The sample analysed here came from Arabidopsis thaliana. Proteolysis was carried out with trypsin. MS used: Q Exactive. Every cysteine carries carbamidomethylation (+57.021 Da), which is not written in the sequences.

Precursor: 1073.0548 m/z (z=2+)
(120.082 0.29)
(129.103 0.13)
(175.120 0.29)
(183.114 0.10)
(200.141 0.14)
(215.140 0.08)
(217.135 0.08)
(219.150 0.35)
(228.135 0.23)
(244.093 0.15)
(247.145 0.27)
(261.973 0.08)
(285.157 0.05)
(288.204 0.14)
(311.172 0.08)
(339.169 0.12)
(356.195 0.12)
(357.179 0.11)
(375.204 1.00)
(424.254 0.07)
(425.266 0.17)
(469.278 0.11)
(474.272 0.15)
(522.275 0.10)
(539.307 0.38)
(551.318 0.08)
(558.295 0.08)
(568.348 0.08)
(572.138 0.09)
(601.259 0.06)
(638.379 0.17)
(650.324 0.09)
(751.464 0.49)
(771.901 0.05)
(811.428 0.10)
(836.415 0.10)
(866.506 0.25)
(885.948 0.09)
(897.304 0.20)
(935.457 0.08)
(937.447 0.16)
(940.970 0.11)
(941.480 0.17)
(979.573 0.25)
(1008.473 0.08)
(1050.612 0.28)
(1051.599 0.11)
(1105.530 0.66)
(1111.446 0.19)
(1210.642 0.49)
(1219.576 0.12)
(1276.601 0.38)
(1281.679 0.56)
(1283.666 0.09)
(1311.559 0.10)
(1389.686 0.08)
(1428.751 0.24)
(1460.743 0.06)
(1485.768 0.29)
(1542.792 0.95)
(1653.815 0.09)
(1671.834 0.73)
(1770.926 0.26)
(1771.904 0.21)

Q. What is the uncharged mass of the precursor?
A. A neutral mass of 2144.095 Da follows from (m/z − 1.00728) × 2.

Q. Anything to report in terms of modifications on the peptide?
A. No modification to report.

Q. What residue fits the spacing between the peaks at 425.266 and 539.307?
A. Taking the difference yields 114.041, in agreement with asparagine (N), residue mass 114.043.

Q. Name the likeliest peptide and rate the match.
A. FVQVEGGFACALDLVNHIR [very high, 99%]

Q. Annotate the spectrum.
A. imm. F (120.082); y1 (175.120); internal-VQ-CO (200.141); a2 (219.150); internal-VQ (228.135); internal-EGG (244.093); b2 (247.145); y2 (288.204); internal-QVE-H2O (339.169); internal-QVE (357.179); b3 (375.204); y3 (425.266); b4 (474.272); y4-NH3 (522.275); y4 (539.307); y5 (638.379); y6 (751.464); y14++ (771.901); y15++ (836.415); y16++ (885.948); b9 (935.457); y17-H2O++ (940.970); y17-NH3++ (941.480); y8 (979.573); y9 (1050.612); y10 (1210.642); y11 (1281.679); y12 (1428.751); y13 (1485.768); y14 (1542.792); y15-H2O (1653.815); y15 (1671.834)